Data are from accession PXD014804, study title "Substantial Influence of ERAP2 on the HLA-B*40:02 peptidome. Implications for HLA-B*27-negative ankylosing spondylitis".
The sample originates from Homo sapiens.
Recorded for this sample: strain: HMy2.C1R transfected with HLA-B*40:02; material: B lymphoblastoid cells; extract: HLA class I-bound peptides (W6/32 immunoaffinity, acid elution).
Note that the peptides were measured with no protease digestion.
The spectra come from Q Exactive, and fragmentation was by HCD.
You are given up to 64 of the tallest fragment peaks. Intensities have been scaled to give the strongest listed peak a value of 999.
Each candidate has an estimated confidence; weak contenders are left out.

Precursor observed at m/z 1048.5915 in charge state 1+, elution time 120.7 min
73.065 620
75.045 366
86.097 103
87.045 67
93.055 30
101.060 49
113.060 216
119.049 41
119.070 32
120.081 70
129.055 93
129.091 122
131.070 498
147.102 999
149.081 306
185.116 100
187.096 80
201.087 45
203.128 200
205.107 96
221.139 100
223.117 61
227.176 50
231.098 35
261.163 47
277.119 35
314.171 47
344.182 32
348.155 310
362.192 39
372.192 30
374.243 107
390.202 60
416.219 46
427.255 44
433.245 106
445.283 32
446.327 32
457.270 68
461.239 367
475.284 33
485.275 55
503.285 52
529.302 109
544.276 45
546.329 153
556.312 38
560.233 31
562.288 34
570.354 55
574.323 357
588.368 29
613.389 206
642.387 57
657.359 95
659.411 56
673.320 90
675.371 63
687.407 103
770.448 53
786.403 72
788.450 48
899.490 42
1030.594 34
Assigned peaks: 362.192: y3 +TEL, 201.087: b2 +AE, 348.155: b3 +F, 461.239: b4 +L, 574.323: b5 +L, 687.407: b6 +L, 788.450: b7 +T, 344.182: y3-H2O, 457.270: y4-H2O, 570.354: y5-H2O, 556.312: b5-H2O, 770.448: b7-H2O, 899.490: b8-H2O, 433.245: a4, 546.329: a5, 659.411: a6, 372.192: internal-EFL-H2O, 374.243: internal-FLL, 390.202: internal-EFL, 503.285: internal-EFLL, 86.097: imm. L/I, 120.081: imm. F
Assignment: AEFLLLTEL 99%
Modifications: none
Calculated monoisotopic mass: 1047.5852 Da
Precursor mass error: -0.9 ppm
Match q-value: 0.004
Precursor neutral mass: 1047.584 Da
Order not fixed by the main ion series: A1-E2, E8-L9